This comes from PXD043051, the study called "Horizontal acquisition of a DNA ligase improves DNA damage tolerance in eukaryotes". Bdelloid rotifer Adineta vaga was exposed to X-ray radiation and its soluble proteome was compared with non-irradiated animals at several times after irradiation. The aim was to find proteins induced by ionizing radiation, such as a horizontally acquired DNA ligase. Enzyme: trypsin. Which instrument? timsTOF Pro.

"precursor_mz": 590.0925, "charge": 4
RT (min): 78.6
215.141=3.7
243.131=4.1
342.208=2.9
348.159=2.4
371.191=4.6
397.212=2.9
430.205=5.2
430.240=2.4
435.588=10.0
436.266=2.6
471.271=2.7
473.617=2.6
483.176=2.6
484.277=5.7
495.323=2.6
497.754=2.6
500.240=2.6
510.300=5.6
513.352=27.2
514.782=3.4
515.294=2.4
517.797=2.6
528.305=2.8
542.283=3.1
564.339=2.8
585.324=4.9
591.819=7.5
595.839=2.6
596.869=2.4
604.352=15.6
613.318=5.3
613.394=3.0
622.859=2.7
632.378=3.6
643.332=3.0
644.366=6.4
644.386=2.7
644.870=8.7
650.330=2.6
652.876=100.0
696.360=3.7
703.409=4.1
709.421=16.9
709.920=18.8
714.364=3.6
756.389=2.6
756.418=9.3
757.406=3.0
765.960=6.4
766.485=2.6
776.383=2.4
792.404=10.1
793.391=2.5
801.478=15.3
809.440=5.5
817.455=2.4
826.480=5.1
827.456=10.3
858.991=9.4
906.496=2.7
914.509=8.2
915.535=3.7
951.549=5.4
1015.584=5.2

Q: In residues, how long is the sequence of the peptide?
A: 21 residues long.

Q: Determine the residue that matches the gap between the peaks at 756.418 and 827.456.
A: They sit 71.038 apart, and that matches alanine (A) (residue mass 71.037).

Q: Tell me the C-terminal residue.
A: Arginine, symbol R.

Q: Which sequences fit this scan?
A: TLLEALDAILPPQRPTDKPLR - confident

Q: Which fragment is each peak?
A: y4 = 513.352; y7 = 826.480; y10^2 = 604.352; y11^2 = 652.876; y11^3 = 435.588; y12^2 = 709.421; y13^2 = 765.960; y14^2 = 801.478; y15^2 = 858.991; y16^2 = 915.535; y18^2 = 1015.584; b2 = 215.141; b5 = 528.305; b7 = 756.418; b8 = 827.456; y10-NH3^2 = 595.839; y11-NH3^2 = 644.366; b5-H2O = 510.300; b8-H2O = 809.440; b17-NH3^2 = 914.509; ALDA internal = 371.191; y11-NH3^2 13C = 644.870; y12^2 13C = 709.920

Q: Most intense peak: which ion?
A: The ion observed at m/z 652.876 is y11^2. It represents the last 11 residues (PPQRPTDKPLR), charge 2+.

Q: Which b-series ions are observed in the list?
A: b2, b5, b7 and b8.

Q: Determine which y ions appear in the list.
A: y4, y7, y10, y11, y12, y13, y14, y15, y16 and y18.

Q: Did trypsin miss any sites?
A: None.